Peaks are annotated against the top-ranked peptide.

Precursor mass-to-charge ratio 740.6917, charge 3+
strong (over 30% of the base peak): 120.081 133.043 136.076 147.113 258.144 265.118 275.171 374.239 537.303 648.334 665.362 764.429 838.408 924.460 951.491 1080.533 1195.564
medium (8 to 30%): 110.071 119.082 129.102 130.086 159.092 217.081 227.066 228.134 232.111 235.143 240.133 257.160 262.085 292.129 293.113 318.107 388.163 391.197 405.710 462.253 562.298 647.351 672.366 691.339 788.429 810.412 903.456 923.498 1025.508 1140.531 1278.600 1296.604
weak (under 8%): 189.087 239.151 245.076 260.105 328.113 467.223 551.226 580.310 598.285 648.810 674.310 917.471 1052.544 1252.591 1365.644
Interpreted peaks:
147.11: y1
275.17: y2
374.24: y3
537.30: y4
665.36: y5
764.43: y6
924.46: y7
1025.51: y8
1140.53: y9
293.11: b2
562.30: b4
691.34: b5
838.41: b6
951.49: b7
1080.53: b8
1195.56: b9
598.29: b9(2+)
1296.60: b10
648.81: b10(2+)
129.10: y1-H2O
130.09: y1-NH3
257.16: y2-H2O
258.14: y2-NH3
648.33: y5-NH3
1365.64: y11-NH3
674.31: b5-NH3
1278.60: b10-H2O
265.12: a2
810.41: a6
923.50: a7
1052.54: a8
189.09: int. DT-CO
217.08: int. DT
227.07: int. ED-H2O
228.13: int. VQ
232.11: int. C[Carbamidomethyl]V-CO
245.08: int. ED
260.11: int. C[Carbamidomethyl]V
262.09: int. TC[Carbamidomethyl]
292.13: int. QY
388.16: int. C[Carbamidomethyl]VQ
391.20: int. VQY
551.23: int. C[Carbamidomethyl]VQY
120.08: imm F
133.04: imm C(cam)
136.08: imm Y
First choice: YELREFLEDTC[Carbamidomethyl]VQYVQK
Conf.: confident, 99%
Modified residues: carbamidomethylation on C11 | Calculated monoisotopic mass: 2219.0569 Da | Explained intensity: 84% | Bond coverage: 14 of 16 | Protein: Endothelial protein C receptor (PROCR, Q9UNN8) | Species: Homo sapiens | Measured neutral mass: 2219.053 Da

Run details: The sample material stems from Homo sapiens. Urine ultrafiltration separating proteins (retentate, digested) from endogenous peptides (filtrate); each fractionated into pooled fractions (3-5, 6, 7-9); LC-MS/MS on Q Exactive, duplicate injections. Precursor fragmentation: HCD.